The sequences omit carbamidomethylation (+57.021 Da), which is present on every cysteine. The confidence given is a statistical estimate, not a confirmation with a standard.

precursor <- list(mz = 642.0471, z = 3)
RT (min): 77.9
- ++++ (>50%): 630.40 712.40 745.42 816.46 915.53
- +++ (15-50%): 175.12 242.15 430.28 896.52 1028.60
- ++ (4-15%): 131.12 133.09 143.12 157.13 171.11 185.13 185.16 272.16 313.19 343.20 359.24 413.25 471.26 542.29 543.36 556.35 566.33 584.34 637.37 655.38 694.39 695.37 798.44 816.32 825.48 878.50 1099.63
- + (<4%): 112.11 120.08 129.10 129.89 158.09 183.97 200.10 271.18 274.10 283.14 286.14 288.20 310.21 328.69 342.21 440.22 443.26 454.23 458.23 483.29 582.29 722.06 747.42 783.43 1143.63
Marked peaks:
- y(1) +R, 175.12
- y(2) +I, 288.20
- y(3) +A, 359.24
- y(4) +A, 430.28
- y(5) +L, 543.36
- y(6) +S, 630.40
- y(7) +D, 745.42
- y(8) +A, 816.46
- y(9) +V, 915.53
- y(10) +I, 1028.60
- y(11) +A, 1099.63
- b(2) +IQ, 242.15
- b(3) +A, 313.19
- b(5) +TG, 471.26
- b(6) +I, 584.34
- b(7) +A, 655.38
- b(8) +G, 712.40
- b(9) +L, 825.48
- b(10) +A, 896.52
- y(1)-17, 158.09
- y(2)-17, 271.18
- y(3)-17, 342.21
- y(4)-17, 413.25
- y(8)-18, 798.44
- b(5)-17, 454.23
- b(6)-18, 566.33
- b(7)-18, 637.37
- b(8)-18, 694.39
- b(8)-17, 695.37
- b(10)-18, 878.50
- a(5), 443.26
- internal-GI-28, 143.12
- internal-IA-28, 157.13
- internal-GI, 171.11
- internal-IA, 185.13
- internal-QA, 200.10
- internal-TGI, 272.16
- internal-ADS, 274.10
- internal-VAD, 286.14
- internal-ATGI, 343.20
Peptide call: IQATGIAGLAIVADSLAAIR (99%)
Chemical formula: C85H150N24O26; Matched intensity: 89%; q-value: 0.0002

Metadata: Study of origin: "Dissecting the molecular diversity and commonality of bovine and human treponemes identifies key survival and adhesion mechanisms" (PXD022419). Sample details: organism: Treponema pedis; material: cell pellet. Proteolysis: trypsin. Which instrument? Q Exactive.